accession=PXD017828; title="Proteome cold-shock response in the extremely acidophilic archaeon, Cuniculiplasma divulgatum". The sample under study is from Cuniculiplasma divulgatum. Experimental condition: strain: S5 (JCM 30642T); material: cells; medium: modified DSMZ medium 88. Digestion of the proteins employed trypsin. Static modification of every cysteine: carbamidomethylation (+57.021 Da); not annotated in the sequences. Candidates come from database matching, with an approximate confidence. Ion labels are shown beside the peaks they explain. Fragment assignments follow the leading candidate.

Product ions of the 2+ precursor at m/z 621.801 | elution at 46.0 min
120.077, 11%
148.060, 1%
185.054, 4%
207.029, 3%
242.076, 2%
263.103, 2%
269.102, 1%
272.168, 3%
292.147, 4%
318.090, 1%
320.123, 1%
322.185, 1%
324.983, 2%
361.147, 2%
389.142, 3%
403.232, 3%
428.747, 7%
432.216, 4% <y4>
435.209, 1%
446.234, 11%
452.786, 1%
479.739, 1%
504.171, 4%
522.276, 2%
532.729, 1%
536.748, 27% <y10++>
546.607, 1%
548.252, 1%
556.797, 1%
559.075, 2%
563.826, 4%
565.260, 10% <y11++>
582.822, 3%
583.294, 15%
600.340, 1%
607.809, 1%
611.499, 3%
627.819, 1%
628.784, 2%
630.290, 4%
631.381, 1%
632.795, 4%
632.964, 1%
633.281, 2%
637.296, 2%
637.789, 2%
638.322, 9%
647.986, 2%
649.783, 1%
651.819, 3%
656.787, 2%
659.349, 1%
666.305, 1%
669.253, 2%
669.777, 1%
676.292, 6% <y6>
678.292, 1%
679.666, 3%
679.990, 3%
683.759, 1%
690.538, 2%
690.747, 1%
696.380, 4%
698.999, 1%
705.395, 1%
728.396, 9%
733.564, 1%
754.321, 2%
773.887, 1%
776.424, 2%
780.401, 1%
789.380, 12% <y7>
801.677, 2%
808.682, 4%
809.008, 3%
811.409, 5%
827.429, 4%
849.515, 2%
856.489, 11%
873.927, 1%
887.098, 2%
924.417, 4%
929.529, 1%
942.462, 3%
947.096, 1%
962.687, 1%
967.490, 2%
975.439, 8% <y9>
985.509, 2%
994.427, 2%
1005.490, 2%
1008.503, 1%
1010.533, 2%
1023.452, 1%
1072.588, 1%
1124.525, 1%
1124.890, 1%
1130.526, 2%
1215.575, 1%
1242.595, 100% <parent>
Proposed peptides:
#1 IGPGEIEDAADR | 99%
Calculated monoisotopic mass: 1241.5888 Da
Share of listed intensity explained: 40%
Neutral mass: 1241.587 Da